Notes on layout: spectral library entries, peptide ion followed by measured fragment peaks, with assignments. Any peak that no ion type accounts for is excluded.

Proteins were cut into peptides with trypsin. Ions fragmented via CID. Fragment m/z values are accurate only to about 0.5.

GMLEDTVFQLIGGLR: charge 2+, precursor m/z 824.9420
345.2	8	y_3
402.3	58	y_4
515.3	29	y_5
628.4	28	y_6
728.4	24	b_7-H2O
730.9	9	y_13²⁺
746.4	30	b_7
756.5	31	y_7
757.6	3	y_7 M+1
816.0	4	parent-H2O²⁺
875.4	6	b_8-H2O
893.4	14	b_8
903.6	100	y_8
904.6	8	y_8 M+1
1002.7	22	y_9
1021.4	19	b_9
1103.7	11	y_10
1104.5	3	y_10 M+1
1116.7	6	b_10-H2O
1134.6	28	b_10
1200.7	3	y_11-H2O
1218.8	10	y_11
1219.8	3	y_11 M+1
1229.6	11	b_11-H2O
1247.6	58	b_11
1248.5	5	b_11 M+1
1304.8	17	b_12
1347.8	11	y_12
1456.8	5	b_14-H2O
1474.8	19	b_14
Confidence in the match: secure